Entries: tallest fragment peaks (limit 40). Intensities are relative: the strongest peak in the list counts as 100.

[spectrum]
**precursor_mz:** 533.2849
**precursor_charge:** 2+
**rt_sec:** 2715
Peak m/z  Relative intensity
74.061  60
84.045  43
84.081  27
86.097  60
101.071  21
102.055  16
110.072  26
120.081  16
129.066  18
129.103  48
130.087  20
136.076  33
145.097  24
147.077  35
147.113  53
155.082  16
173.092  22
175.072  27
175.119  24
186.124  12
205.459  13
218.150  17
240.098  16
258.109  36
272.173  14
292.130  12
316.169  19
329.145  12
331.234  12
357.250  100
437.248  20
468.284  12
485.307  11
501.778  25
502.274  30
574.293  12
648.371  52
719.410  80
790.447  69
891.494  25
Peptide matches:
1. SSTAAYQPIK, probability 0.99
Modifications: none; Theoretical neutral mass: 1064.5502 Da; Explained intensity: 77%; Backbone bonds with an ion: 7 of 9; Measured neutral mass: 1064.555 Da; Order taken from the database: P8-I9
Identified fragments:
74.06: T immonium
84.05: Q-17 immonium
84.08: K-17 immonium
86.10: L/I immonium
101.07: Q immonium
129.10: y1-18
130.09: y1-17
136.08: Y immonium
145.10: internal TA-28
147.08: a2
147.11: y1
155.08: internal TA-18
173.09: internal TA
175.07: b2
258.11: b3-18
292.13: internal YQ
329.15: b4-18
357.25: y3
437.25: y8-18^2
468.28: y4-17
485.31: y4
648.37: y5
719.41: y6
790.45: y7
891.49: y8

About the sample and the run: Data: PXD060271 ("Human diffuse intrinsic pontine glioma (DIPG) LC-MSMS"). The sample material stems from Homo sapiens. The study examines how H3.3K27M oncohistones drive CREB5/ID1 expression to sustain stem-like states in diffuse intrinsic pontine glioma (DIPG) cells, and how CREB5 works with the chromatin remodeler BRG1. This dataset is an anti-Flag immunoprecipitation mass spectrometry experiment in DIPG cells, comparing a Flag-tagged bait with an empty vector control. The protease here was trypsin. Acquired on Q Exactive HF with HCD.